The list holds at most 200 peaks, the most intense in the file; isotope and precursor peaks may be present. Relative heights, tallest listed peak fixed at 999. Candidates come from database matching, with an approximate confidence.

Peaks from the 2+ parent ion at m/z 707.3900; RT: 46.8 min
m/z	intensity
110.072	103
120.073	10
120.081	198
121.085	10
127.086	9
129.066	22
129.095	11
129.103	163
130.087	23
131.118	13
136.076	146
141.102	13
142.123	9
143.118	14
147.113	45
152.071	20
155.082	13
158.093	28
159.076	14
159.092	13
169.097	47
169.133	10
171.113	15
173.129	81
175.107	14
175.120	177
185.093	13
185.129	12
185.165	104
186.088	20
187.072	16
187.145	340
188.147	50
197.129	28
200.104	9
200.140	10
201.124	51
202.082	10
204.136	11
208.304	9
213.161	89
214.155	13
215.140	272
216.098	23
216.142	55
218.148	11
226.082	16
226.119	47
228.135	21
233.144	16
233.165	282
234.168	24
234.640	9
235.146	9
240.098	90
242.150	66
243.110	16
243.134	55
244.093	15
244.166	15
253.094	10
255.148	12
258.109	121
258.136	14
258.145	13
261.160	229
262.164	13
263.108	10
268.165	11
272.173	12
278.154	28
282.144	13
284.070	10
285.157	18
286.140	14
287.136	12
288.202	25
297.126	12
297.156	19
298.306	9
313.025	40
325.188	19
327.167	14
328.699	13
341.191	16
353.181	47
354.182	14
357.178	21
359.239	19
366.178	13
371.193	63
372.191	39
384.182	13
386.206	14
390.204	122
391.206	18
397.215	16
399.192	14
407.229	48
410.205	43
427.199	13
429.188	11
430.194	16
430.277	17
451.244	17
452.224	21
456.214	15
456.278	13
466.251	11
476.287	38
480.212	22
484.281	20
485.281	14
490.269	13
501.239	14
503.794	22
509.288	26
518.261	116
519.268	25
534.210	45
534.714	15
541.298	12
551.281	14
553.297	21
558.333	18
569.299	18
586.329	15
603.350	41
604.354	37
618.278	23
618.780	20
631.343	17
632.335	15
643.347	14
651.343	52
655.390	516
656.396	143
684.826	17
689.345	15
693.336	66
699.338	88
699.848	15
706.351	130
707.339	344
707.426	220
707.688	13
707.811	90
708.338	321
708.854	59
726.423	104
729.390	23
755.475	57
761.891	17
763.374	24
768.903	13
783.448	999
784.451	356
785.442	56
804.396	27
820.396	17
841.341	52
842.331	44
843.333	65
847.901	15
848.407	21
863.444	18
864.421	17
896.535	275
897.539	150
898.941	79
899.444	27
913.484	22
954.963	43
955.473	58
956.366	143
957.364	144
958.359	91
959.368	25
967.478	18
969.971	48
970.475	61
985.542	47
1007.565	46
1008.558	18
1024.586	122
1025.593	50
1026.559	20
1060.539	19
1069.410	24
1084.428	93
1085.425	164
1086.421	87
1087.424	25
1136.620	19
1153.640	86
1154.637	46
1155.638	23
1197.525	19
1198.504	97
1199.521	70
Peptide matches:
- FLEQIGAPQAALR | 0.90
Mods: none
Formula: C64H104N18O18
Theoretical neutral mass: 1412.7776 Da
Mass error: -8.6 ppm
Intensity explained: 48%
Species: Homo sapiens
Measured neutral mass: 1412.765 Da
Order not shown by the fragments: F1-L2
Assigned peaks:
- 175.120: y1
- 288.202: y2
- 359.239: y3
- 430.277: y4
- 558.333: y5
- 655.390: y6
- 726.423: y7
- 783.448: y8
- 896.535: y9
- 1024.586: y10
- 1153.640: y11
- 261.160: b2
- 390.204: b3
- 518.261: b4
- 631.343: b5
- 158.093: y1-NH3
- 1007.565: y10-NH3
- 1136.620: y11-NH3
- 372.191: b3-H2O
- 501.239: b4-NH3
- 967.478: b9-NH3
- 233.165: a2
- 490.269: a4
- 603.350: a5
- 129.066: GA internal
- 141.102: AP-CO internal
- 143.118: IG-CO internal
- 169.097: AP internal
- 171.113: IG internal
- 185.129: AL internal
- 200.104: QA internal
- 214.155: QI-CO internal
- 215.140: LE-CO internal
- 226.119: PQ internal
- 240.098: EQ-H2O internal
- 242.150: QI internal
- 243.134: LE internal
- 258.109: EQ internal
- 297.156: APQ internal
- 353.181: LEQ-H2O internal
- 371.193: LEQ internal
- 120.081: imm. F
- 121.085: imm. F isotope
- 216.142: LE-CO internal isotope
- 234.168: a2 isotope
- 262.164: b2 isotope
- 354.182: LEQ-H2O internal isotope
- 391.206: b3 isotope
- 519.268: b4 isotope
- 656.396: y6 isotope
- 784.451: y8 isotope
- 897.539: y9 isotope
- 1025.593: y10 isotope
- 1154.637: y11 isotope
- 1155.638: y11 2nd isotope

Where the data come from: Sample origin: Homo sapiens. Acquired with HCD fragmentation.